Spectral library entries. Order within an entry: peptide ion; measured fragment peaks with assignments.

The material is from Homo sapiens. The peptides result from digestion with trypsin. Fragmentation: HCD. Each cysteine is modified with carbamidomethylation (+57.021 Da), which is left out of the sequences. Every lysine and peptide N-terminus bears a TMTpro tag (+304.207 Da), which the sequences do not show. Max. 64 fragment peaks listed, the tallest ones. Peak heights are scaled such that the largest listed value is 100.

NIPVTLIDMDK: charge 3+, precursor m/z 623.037
* 110.071 | 6
* 120.081 | 4
* 136.076 | 4
* 159.076 | 4
* 169.133 | 6 int(PV-28)
* 175.119 | 3
* 183.113 | 3 int(VT-18)
* 186.087 | 4
* 187.144 | 10 int(TL-28)
* 197.128 | 5 int(PV)
* 199.180 | 4
* 200.139 | 3
* 201.123 | 3 int(VT)
* 215.139 | 10 int(TL)
* 219.080 | 4
* 229.118 | 3 int(ID)
* 230.172 | 6
* 233.181 | 3
* 241.082 | 7
* 243.134 | 4
* 254.150 | 5
* 259.092 | 6
* 273.119 | 4
* 280.165 | 31 int(PVT-18)
* 298.176 | 7 int(PVT)
* 305.216 | 9 intact tag
* 315.202 | 16
* 336.225 | 9
* 345.230 | 3
* 357.746 | 3
* 364.736 | 3
* 371.744 | 5
* 388.289 | 4
* 390.305 | 3
* 406.255 | 9
* 415.260 | 9
* 418.300 | 16
* 419.259 | 28 b1
* 451.321 | 28 y1
* 494.312 | 6
* 504.348 | 15 a2
* 531.339 | 3
* 531.383 | 19
* 532.343 | 100 b2
* 566.348 | 31 y2
* 602.420 | 27
* 618.416 | 3
* 629.395 | 3 b3
* 671.442 | 18
* 689.452 | 22
* 697.388 | 17 y3
* 700.469 | 5 a4
* 728.464 | 25 b4
* 742.478 | 7
* 760.489 | 21
* 785.482 | 3
* 811.500 | 34 b5-18
* 812.414 | 29 y4
* 829.511 | 28 b5
* 846.537 | 6
* 874.532 | 39
* 924.586 | 3 b6-18
* 925.495 | 7 y5
* 942.595 | 8 b6
How sure: 99%

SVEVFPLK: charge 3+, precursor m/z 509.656
* 110.071 | 17
* 115.087 | 3
* 120.081 | 100 F immonium
* 136.076 | 16
* 141.102 | 2
* 155.081 | 2
* 159.092 | 2
* 169.097 | 2
* 169.133 | 4
* 175.119 | 4
* 183.113 | 2
* 183.149 | 17 int(PL-28)
* 200.139 | 2
* 209.096 | 13
* 211.144 | 4 int(PL)
* 212.103 | 8
* 213.087 | 2
* 217.134 | 3
* 227.746 | 3
* 230.172 | 5
* 233.182 | 2
* 283.141 | 2
* 305.216 | 10 intact tag
* 325.187 | 3
* 331.234 | 14 y3^2
* 334.145 | 3
* 349.206 | 2
* 362.238 | 2
* 388.288 | 5
* 390.305 | 2
* 392.249 | 8 b1
* 404.285 | 3
* 405.279 | 2
* 418.298 | 4
* 433.275 | 7
* 450.319 | 5
* 451.322 | 57 y1
* 463.322 | 4 a2
* 491.317 | 13 b2
* 502.214 | 4
* 505.331 | 2
* 506.306 | 2
* 507.312 | 2
* 520.222 | 11
* 522.358 | 7
* 530.206 | 2
* 539.317 | 2
* 548.217 | 9
* 564.405 | 32 y2
* 592.363 | 7 a3
* 593.401 | 4
* 596.337 | 2
* 620.359 | 82 b3
* 634.373 | 6
* 661.458 | 34 y3
* 667.290 | 2
* 691.433 | 9 a4
* 695.285 | 3
* 704.429 | 2
* 719.426 | 43 b4
* 804.479 | 2
* 830.497 | 3
* 838.504 | 3 a5
* 866.493 | 6 b5
How sure: 99%

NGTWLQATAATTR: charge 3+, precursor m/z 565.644
* 110.071 | 19
* 120.081 | 5
* 136.075 | 4
* 145.097 | 5 int(AT-28)
* 150.058 | 7
* 155.081 | 7 int(AT-18)
* 158.092 | 6 y1-17
* 159.091 | 100 W immonium
* 170.060 | 4
* 173.092 | 7 int(AT)
* 175.119 | 22 y1
* 187.086 | 14
* 226.118 | 6 int(ATA-18)
* 230.172 | 4
* 242.149 | 9 int(LQ)
* 244.129 | 4 int(ATA)
* 259.140 | 6 y2-17
* 266.164 | 7
* 272.175 | 4
* 276.166 | 5 y2
* 283.141 | 5
* 305.215 | 7 intact tag
* 323.226 | 4
* 327.166 | 4
* 355.159 | 4
* 359.204 | 4 y3-18
* 360.188 | 7 y3-17
* 373.202 | 11
* 377.214 | 11 y3
* 401.214 | 7 y8-18^2
* 419.258 | 11 b1
* 431.223 | 4 y4-17
* 448.251 | 23 y4
* 451.322 | 9
* 452.283 | 7
* 476.279 | 15 b2
* 515.257 | 8
* 519.287 | 27 y5
* 533.298 | 9
* 549.332 | 18 a3
* 550.274 | 7
* 550.776 | 9
* 559.317 | 32 b3-18
* 576.312 | 7
* 577.327 | 96 b3
* 620.334 | 52 y6
* 634.348 | 5
* 646.347 | 5
* 673.361 | 11 y7-18
* 691.371 | 64 y7
* 717.399 | 4
* 719.367 | 4
* 735.411 | 30 a4
* 745.395 | 12 b4-18
* 747.433 | 9
* 763.405 | 84 b4
* 775.400 | 4
* 784.395 | 4
* 801.419 | 12 y8-18
* 802.404 | 20 y8-17
* 819.429 | 56 y8
* 848.497 | 4 a5
* 876.490 | 19 b5
* 932.513 | 11 y9
How sure: 99%

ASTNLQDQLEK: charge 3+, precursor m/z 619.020
* 110.071 | 7
* 175.118 | 8
* 183.112 | 3
* 197.128 | 4
* 216.097 | 3 int(TN)
* 226.082 | 4
* 227.066 | 8
* 230.172 | 9
* 233.181 | 3
* 242.149 | 6 int(LQ)
* 244.092 | 17 int(QD)
* 264.660 | 7
* 273.665 | 4
* 284.160 | 3
* 305.216 | 11 intact tag
* 330.686 | 3
* 354.141 | 3
* 355.123 | 3
* 355.712 | 4
* 357.176 | 3 int(LQD)
* 376.254 | 17 b1
* 388.289 | 4
* 396.233 | 5
* 404.283 | 7
* 418.299 | 5
* 445.275 | 3 b2-18
* 451.322 | 37 y1
* 463.285 | 18 b2
* 473.305 | 3
* 491.315 | 11
* 502.337 | 3
* 508.341 | 6
* 509.264 | 3
* 519.346 | 5
* 520.349 | 17
* 536.338 | 3 a3
* 546.321 | 9 b3-18
* 548.343 | 4
* 562.353 | 11 y2-18
* 564.333 | 17 b3
* 580.363 | 56 y2
* 591.378 | 9
* 591.425 | 3
* 601.356 | 5
* 650.379 | 8 a4
* 660.364 | 7 b4-18
* 677.372 | 3
* 678.375 | 100 b4
* 693.447 | 23 y3
* 763.464 | 9 a5
* 791.458 | 30 b5
* 804.481 | 7 y4-17
* 821.507 | 5 y4
* 851.371 | 5
* 919.514 | 7 b6
* 936.533 | 8 y5
* 1034.545 | 9 b7
* 1075.501 | 4
* 1076.497 | 10
* 1076.670 | 3
* 1077.667 | 3
* 1080.506 | 7
* 1081.510 | 9
* 1082.513 | 10
How sure: 99%